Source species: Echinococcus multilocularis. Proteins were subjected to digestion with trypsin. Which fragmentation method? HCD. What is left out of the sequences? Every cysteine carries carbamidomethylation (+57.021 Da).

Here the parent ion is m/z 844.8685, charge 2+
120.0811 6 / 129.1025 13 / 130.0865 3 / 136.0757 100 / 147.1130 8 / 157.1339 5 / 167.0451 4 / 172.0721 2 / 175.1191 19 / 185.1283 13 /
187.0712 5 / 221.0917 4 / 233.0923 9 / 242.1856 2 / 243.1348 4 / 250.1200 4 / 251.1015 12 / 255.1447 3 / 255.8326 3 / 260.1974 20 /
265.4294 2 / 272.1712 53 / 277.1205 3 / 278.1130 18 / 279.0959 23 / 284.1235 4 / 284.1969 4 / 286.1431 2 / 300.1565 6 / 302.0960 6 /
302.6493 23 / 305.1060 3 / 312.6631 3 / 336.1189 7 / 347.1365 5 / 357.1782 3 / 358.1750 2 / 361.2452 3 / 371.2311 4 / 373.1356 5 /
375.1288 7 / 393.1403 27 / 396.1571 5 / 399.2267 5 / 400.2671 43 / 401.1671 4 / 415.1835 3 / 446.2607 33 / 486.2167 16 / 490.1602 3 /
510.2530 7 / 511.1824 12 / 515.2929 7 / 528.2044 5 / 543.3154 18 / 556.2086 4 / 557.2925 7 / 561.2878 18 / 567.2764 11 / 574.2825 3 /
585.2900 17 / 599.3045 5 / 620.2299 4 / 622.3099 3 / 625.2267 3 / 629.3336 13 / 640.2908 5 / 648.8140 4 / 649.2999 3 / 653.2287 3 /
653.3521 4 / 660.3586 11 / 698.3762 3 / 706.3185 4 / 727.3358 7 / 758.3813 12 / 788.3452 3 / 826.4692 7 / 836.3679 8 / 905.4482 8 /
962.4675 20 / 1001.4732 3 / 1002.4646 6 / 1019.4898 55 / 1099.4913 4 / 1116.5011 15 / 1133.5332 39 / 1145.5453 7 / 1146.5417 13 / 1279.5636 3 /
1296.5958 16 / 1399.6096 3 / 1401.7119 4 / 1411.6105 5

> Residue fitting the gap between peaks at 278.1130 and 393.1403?
The match is aspartate (D): gap 115.0273, residue mass 115.0269.

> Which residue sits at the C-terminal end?
Arginine, R.

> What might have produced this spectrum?
* GGYDYNGGFENDKPR (99%)

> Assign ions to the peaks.
120.08 → Imm-F
136.08 → Imm-Y
172.07 → internal NG
175.12 → y1+
221.09 → internal GY
250.12 → a3+
251.10 → internal YD-CO
255.14 → y2-NH3+
272.17 → y2+
277.12 → internal FE
278.11 → b3+
279.10 → internal YD
336.12 → internal GYD
358.18 → internal NDK
375.13 → b4-H2O+
393.14 → b4+
400.27 → y3+
510.25 → y9++
515.29 → y4+
556.21 → b5+
567.28 → y10++
629.33 → y5+
640.29 → y11-NH3++
706.32 → y12++
758.38 → y6+
905.45 → y7+
962.47 → y8+
1001.47 → y9-H2O+
1002.46 → y9-NH3+
1019.49 → y9+
1116.50 → y10-NH3+
1133.53 → y10+
1279.56 → y11-NH3+
1296.60 → y11+
1411.61 → y12+

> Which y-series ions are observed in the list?
y1, y2, y3, y4, y5, y6, y7, y8, y9, y10, y11 and y12.

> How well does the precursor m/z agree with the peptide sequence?
The calculated m/z equals 844.8686; accordingly, the error equals -0.1 ppm.

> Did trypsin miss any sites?
Zero.

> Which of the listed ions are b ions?
b3, b4 and b5.